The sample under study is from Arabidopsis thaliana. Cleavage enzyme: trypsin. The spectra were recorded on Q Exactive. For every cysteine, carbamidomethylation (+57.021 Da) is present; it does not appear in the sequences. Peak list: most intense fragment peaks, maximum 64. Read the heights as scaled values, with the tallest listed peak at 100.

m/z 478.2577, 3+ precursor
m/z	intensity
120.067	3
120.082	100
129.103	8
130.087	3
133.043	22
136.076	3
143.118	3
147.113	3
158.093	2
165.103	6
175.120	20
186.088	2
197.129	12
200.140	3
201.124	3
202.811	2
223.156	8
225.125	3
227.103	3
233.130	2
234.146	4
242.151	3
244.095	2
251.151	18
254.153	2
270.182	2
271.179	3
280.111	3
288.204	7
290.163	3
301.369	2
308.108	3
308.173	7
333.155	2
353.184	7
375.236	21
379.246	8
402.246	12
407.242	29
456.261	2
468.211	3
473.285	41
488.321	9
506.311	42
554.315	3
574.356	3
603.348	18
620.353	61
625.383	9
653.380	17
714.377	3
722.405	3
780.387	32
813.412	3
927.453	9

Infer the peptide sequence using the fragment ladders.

Converting the precursor at m/z 478.2577 (3+) to neutral mass gives 1431.751 Da.

The y series goes from the C-terminus, and its starting value is water plus a proton (19.018):
y1 175.120: +156.102 = R
y2 288.204: +113.084 = L/I
y3 402.246: +114.042 = N
y4 473.285: +71.039 = A
y5 620.353: +147.068 = F
y6 780.387: +160.034 = C(+57.02)
y7 927.453: +147.066 = F
Difference between MH+ and the last y ion: 505.31 = a gap that this step does not resolve

Reading from the N-terminal end, the b series starts at a proton (1.007):
b2 251.151: +250.144 = tentatively H + L/I, order unknown
b3 308.173: +57.022 = G
b4 407.242: +99.069 = V
b5 506.311: +99.069 = V
b6 653.380: +147.069 = F
b7 813.412: +160.032 = C(+57.02)

Sequence with mass gaps: [gap 250.144]GVVFCFANLR. L stands for leucine or isoleucine, which have the same mass.

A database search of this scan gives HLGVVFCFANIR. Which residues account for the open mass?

HL weighs 250.143, for the gap of 250.144.
Calculated mass 1431.745 Da; observed 1431.751 Da.

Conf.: confident, 99%
Interpreted peaks:
120.08 imm. F
620.35 y5
506.31 b5
473.29 y4
780.39 y6
407.24 b4
133.04 imm. C(cam)
175.12 y1
251.15 b2
653.38 b6
402.25 y3
927.45 y7
625.38 a6
379.25 a4
223.16 a2
308.17 b3
288.20 y2
813.41 b7
290.16 b3-H2O
280.11 int. FC-CO
271.18 y2-NH3
308.11 int. FC
186.09 int. AN
333.16 int. FAN
456.26 y4-NH3
270.18 int. LGV
158.09 y1-NH3